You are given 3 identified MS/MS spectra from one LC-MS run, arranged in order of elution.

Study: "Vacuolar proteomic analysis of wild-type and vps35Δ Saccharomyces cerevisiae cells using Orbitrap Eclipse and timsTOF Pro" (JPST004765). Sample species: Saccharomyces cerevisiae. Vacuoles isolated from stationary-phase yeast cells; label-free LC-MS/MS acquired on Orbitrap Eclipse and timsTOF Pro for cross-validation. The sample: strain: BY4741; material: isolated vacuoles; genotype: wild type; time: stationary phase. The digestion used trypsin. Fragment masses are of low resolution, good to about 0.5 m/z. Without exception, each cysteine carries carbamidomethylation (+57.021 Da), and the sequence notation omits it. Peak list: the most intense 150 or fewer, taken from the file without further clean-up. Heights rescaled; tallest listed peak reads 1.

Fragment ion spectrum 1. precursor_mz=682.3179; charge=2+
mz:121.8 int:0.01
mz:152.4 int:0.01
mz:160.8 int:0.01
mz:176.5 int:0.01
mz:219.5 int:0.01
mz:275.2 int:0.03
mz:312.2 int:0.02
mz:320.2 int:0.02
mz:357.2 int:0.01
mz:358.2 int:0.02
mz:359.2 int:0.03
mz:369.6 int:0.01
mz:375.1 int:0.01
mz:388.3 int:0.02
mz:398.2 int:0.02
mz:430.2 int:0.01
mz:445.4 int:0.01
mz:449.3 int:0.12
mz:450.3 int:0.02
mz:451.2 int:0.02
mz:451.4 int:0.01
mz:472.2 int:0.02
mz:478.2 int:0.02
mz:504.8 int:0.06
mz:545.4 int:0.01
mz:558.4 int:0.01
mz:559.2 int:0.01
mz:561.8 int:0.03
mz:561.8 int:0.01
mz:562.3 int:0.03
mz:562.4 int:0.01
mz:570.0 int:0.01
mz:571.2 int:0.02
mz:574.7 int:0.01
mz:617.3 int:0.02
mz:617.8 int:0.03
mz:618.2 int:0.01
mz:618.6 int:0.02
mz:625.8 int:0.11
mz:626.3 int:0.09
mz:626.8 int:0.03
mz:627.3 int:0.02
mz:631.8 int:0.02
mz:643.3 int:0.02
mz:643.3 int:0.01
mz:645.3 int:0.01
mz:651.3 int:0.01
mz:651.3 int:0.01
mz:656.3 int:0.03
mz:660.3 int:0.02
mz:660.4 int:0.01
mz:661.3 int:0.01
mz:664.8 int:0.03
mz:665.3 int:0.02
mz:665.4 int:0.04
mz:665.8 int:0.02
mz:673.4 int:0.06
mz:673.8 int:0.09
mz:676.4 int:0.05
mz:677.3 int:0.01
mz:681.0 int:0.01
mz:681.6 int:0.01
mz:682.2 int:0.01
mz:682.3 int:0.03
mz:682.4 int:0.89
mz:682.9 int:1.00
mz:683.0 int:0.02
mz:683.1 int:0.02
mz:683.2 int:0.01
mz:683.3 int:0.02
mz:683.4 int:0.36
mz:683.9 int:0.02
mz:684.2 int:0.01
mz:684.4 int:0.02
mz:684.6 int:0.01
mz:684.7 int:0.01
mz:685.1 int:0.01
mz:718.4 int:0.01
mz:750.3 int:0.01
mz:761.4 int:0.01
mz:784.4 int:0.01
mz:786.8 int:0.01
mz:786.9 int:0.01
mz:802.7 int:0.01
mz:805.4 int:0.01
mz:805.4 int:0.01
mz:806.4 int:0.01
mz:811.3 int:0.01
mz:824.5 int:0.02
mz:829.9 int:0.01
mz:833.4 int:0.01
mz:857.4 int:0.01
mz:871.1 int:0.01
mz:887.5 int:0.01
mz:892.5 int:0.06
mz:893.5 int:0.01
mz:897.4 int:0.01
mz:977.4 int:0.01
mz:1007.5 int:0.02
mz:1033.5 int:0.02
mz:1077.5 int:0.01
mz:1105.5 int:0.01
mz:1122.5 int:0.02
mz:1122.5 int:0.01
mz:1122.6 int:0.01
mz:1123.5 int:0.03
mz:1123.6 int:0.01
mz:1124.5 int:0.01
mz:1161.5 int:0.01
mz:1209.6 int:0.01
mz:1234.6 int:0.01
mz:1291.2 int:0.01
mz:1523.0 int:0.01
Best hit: IQDDSENIHHR
Confidence: firm
Elemental formula: C55H86N20O21
Matched intensity: 15%
Taxon: Saccharomyces cerevisiae
Assignments: 312.2: y2, 357.2: b3, 449.3: y3, 450.3: y3 M+1, 472.2: b4, 545.4: y4-NH3, 561.8: y9++, 562.3: y4, 625.8: y10++, 673.4: prec-H2O++, 676.4: y5, 677.3: y5 M+1, 784.4: b7-H2O, 805.4: y6, 806.4: y6 M+1, 892.5: y7, 893.5: y7 M+1, 897.4: b8-H2O, 1007.5: y8, 1105.5: y9-NH3, 1122.5: y9, 1161.5: a10

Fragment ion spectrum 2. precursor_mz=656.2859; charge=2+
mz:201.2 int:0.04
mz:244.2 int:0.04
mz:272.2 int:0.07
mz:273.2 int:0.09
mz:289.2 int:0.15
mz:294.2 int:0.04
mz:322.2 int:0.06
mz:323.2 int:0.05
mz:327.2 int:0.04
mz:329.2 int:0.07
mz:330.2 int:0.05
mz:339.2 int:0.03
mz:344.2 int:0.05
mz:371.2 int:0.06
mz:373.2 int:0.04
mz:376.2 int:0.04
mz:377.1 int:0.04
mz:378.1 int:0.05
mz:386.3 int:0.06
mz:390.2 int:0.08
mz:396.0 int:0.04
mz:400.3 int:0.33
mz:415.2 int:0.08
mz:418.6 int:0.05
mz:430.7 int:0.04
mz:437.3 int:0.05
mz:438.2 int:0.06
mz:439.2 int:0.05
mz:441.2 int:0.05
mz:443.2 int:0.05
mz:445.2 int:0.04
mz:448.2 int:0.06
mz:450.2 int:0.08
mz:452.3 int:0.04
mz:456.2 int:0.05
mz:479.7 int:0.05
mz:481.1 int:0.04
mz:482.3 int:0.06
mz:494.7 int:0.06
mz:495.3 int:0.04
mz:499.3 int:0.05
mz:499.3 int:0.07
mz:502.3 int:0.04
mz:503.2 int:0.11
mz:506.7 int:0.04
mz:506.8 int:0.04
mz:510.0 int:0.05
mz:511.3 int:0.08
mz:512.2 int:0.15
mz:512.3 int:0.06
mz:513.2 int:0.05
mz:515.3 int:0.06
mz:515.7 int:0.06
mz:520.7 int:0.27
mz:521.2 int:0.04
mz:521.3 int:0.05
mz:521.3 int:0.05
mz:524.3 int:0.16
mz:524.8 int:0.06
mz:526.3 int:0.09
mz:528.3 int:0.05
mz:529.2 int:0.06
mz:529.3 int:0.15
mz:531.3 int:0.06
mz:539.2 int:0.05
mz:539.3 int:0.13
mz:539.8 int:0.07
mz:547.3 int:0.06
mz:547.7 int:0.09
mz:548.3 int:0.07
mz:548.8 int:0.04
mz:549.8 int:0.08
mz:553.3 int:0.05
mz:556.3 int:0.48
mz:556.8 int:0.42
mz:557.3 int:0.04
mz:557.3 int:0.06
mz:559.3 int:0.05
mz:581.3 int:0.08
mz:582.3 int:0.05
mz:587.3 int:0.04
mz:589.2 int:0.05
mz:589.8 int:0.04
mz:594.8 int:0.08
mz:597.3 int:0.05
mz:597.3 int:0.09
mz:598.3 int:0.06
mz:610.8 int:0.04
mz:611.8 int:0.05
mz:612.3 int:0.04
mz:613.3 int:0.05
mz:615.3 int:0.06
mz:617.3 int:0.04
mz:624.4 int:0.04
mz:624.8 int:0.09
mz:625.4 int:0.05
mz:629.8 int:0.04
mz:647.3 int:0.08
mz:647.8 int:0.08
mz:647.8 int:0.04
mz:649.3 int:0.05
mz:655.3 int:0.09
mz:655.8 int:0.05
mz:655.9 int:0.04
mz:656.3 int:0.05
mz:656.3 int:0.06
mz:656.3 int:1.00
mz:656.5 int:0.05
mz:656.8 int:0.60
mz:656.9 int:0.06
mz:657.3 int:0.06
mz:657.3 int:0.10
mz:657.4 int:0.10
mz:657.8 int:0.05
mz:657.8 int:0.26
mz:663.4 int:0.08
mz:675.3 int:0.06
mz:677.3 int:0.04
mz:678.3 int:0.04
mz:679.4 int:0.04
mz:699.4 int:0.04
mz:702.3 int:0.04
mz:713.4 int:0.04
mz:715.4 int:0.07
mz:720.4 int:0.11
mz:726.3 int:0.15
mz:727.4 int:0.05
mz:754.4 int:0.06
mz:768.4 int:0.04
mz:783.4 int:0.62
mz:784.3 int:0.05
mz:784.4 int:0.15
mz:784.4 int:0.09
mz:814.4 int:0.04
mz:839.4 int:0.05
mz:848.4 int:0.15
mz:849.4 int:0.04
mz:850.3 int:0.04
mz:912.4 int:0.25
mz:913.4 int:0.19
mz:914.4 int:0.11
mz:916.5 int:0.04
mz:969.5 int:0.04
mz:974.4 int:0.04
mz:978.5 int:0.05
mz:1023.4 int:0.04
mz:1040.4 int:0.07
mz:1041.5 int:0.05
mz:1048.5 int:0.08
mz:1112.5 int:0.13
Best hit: SIAQEGEM[Oxidation]QM[Oxidation]R
Confidence: firm
Elemental formula: C50H86N16O21S2
Matched intensity: 26%
Taxon: Saccharomyces cerevisiae
Assignments: 201.2: b2, 244.2: a3, 272.2: b3, 322.2: y2, 400.3: b4, 450.2: y3, 511.3: b5-H2O, 512.2: b5-NH3, 520.7: y8++, 529.3: b5, 556.3: y9++, 597.3: y4, 647.3: prec-H2O++, 715.4: b7, 726.3: y5, 727.4: y5 M+1, 783.4: y6, 784.3: y6 M+1, 912.4: y7, 913.4: y7 M+1, 1023.4: y8-NH3, 1040.4: y8, 1041.5: y8 M+1

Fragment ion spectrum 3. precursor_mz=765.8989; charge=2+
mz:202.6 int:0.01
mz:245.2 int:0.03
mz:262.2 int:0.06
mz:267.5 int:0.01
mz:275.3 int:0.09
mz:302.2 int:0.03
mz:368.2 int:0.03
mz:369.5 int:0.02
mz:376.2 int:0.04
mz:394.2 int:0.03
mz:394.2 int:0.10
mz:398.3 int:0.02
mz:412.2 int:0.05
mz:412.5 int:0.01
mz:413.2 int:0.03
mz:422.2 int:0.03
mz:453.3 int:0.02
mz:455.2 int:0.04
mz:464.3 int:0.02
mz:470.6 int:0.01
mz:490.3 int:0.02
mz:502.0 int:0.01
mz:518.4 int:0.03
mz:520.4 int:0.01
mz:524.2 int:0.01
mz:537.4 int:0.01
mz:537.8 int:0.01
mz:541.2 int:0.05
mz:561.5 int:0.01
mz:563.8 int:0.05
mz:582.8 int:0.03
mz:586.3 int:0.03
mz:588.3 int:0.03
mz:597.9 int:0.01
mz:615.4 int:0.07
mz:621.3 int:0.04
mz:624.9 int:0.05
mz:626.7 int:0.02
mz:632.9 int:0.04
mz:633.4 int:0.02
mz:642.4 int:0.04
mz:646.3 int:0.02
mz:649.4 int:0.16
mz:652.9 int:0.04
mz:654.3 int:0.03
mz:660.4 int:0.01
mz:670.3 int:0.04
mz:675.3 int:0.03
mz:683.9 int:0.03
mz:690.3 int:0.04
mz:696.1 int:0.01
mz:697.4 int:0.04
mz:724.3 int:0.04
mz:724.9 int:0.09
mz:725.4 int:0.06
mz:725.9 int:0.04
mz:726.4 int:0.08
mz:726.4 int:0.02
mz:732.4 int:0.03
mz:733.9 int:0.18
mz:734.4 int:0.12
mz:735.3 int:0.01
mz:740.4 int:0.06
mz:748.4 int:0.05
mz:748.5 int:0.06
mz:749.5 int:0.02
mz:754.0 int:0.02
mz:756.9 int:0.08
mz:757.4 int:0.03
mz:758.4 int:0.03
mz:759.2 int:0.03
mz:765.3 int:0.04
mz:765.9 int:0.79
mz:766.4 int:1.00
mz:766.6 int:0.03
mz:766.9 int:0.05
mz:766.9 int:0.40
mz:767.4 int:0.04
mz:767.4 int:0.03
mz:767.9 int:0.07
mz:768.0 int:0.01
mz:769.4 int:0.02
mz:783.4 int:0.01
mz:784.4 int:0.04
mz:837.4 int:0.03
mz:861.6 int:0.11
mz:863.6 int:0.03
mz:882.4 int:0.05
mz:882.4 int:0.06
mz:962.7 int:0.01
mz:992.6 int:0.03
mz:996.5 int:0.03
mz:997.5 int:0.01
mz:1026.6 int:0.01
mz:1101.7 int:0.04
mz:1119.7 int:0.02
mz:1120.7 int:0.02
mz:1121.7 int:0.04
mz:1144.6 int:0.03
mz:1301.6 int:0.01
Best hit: M[Oxidation]TYEELVNFLKK
Confidence: firm
Elemental formula: C70H111N15O21S
Matched intensity: 17%
Taxon: Saccharomyces cerevisiae
Assignments: 275.3: y2, 394.2: b3-H2O, 412.2: b3, 518.4: y4-NH3, 524.2: b4-NH3, 541.2: b4, 649.4: y5, 670.3: b5, 748.5: y6, 749.5: y6 M+1, 756.9: prec-H2O++, 783.4: b6, 861.6: y7, 882.4: b7, 996.5: b8, 997.5: b8 M+1, 1101.7: y9-H2O, 1119.7: y9, 1120.7: y9 M+1